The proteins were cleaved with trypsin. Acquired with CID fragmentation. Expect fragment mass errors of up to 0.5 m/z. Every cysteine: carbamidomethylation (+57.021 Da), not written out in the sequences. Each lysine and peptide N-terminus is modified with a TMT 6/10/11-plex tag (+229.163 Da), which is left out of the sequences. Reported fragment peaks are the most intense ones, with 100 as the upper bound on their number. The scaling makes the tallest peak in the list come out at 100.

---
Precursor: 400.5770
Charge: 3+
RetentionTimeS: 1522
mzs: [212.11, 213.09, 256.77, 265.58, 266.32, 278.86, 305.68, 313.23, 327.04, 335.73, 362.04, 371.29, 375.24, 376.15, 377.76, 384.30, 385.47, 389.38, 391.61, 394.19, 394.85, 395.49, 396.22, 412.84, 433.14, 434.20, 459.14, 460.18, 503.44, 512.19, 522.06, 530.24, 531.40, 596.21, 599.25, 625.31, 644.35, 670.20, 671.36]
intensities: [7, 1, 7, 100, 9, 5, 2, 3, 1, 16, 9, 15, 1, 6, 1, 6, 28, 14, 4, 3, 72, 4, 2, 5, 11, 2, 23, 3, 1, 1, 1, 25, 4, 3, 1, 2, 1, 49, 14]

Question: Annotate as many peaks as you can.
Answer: 265.58: y_3^2+, 335.73: b_5^2+, 371.29: y_5^2+, 376.15: y_1, 384.30: b_6^2+, 394.85: prec-H2O^3+, 412.84: b_7^2+, 433.14: y_2, 434.20: y_2 M+1, 459.14: b_3, 460.18: b_3 M+1, 530.24: y_3, 531.40: y_3 M+1, 670.20: b_5, 671.36: b_5 M+1

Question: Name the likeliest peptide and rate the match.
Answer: ASAPNPGK
Confidence: almost certain, 99%

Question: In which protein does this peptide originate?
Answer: RasGAP-activating-like protein 1 (Rasal1, Q9Z268, Mus musculus), residues 670 to 677.

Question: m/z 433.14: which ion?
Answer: Assignment for m/z 433.14: y_2, i.e. the last 2 residues (GK), charge 1+.

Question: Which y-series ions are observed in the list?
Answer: y1, y2, y3 and y5.

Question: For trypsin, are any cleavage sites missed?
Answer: None were missed.